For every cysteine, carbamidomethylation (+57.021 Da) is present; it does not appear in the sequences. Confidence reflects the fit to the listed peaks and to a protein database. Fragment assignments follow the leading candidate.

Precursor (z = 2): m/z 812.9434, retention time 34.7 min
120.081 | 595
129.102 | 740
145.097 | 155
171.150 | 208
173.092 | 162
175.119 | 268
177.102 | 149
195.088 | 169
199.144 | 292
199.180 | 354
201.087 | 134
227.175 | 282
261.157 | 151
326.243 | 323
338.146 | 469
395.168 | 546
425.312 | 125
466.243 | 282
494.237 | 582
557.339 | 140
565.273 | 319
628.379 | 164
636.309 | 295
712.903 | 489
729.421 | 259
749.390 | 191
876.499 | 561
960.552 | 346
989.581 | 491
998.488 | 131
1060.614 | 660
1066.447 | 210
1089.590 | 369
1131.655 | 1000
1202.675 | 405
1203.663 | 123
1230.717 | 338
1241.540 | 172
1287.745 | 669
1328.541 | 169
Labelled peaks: {"y1": 175.12, "y5": 557.34, "y6": 628.38, "y7": 729.42, "y8": 876.50, "y9": 989.58, "y10": 1060.61, "y11": 1131.66, "y12": 1230.72, "y13": 1287.75, "y14++": 712.90, "b2": 201.09, "b3": 338.15, "b4": 395.17, "b5": 494.24, "b6": 565.27, "b7": 636.31, "b8": 749.39, "a2": 173.09, "a5": 466.24, "internal HG": 195.09, "imm. F": 120.08}
Candidate sequences:
* AEHGVAALFTAPTAIR	0.99
Modifications: none
Theoretical neutral mass: 1623.8733 Da
Error: -0.6 ppm
Intensity explained: 65%
Protein match: Acyl-CoA synthetase short-chain family member 3, mitochondrial (ACSS3, Q9H6R3)
Protein positions: 383-398
Observed mass: 1623.872 Da
Stretches of unproven order: A1-E2, P12-I15

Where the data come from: The biological material was derived from Homo sapiens. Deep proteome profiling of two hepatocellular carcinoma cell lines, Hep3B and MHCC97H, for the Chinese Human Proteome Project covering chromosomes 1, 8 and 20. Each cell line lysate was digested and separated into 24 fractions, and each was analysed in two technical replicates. The sample: run type: fraction series; strain: Hep3B; material: cells; health: hepatocellular carcinoma; method: Q Exactive, data-dependent LC-MS/MS; fraction: fraction 14. Precursors were fragmented using HCD.